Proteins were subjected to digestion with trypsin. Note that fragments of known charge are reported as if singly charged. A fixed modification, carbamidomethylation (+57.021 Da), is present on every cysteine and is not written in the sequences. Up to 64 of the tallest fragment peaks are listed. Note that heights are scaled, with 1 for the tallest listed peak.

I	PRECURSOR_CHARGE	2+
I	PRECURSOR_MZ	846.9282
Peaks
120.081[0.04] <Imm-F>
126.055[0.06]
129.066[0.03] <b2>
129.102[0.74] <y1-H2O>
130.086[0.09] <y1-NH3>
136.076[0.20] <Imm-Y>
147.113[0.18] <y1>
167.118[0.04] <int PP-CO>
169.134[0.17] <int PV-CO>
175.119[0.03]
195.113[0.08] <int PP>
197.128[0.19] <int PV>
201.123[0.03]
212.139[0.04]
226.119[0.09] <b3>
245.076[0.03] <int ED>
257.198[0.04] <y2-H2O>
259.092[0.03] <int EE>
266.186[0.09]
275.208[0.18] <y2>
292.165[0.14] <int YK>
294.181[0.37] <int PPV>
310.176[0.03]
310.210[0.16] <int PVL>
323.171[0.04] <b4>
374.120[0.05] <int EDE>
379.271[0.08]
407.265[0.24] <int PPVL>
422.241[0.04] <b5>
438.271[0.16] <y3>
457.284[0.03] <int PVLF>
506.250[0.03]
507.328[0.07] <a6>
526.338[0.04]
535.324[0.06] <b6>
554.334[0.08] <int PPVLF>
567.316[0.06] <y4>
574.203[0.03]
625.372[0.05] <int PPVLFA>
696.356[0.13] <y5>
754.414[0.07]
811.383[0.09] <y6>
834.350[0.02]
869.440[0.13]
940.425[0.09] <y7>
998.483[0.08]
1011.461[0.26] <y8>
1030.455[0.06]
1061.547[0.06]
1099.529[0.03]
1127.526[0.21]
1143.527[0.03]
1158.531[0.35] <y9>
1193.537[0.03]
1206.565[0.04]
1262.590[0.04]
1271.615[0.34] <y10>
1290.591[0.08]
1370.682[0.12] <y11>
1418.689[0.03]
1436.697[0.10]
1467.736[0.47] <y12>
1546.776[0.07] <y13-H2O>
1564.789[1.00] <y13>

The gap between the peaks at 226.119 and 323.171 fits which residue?
Gap of 97.052 observed, consistent with residue mass 97.053 for proline (P).

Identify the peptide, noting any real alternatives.
- GAPPVLFAEDEEYKK	very high, 99%

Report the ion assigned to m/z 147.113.
The signal at m/z 147.113 corresponds to y1, namely the last residue (K), charge 1+.

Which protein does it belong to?
acetyl-CoA C-acetyltransferase (LOC118276445, A0A2H1V442, Spodoptera frugiperda), residues 239 to 253.

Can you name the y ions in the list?
y1, y2, y3, y4, y5, y6, y7, y8, y9, y10, y11, y12 and y13.